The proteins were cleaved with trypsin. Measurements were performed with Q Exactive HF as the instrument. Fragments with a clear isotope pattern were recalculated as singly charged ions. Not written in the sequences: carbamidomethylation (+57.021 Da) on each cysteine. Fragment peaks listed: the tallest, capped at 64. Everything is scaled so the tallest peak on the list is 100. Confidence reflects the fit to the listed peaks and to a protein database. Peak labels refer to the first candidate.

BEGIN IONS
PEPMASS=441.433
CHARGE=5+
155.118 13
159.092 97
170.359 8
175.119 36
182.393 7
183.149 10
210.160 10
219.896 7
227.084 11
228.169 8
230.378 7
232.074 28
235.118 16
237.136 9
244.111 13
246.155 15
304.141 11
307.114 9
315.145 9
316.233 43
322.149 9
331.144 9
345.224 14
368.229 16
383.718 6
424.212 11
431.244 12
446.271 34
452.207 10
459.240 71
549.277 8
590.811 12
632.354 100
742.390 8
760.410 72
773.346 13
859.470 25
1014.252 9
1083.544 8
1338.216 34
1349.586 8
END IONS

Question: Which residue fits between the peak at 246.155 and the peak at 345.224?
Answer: Delta = 99.069; match: valine (V) (residue mass 99.068).

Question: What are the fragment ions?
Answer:
159.092,imm. W
175.119,y1
210.160,b2-H2O
228.169,b2
232.074,internal AC
235.118,internal HP
237.136,internal HV
246.155,y2
304.141,internal HPS-H2O
315.145,internal QW
322.149,internal HPS
331.144,internal VAC
345.224,y3
431.244,a4
446.271,y4
459.240,b4
549.277,internal PSHVQ
590.811,y10(2+)
632.354,y5
742.390,y6-H2O
760.410,y6
859.470,y7

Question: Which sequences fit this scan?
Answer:
* KVACIGAWHPSHVQWTVAR, 0.99

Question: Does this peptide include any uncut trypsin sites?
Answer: Cleavage was missed after K1, for a total of 1.

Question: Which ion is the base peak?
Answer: That peak, m/z 632.354, is y5: the last 5 residues (WTVAR), charge 1+.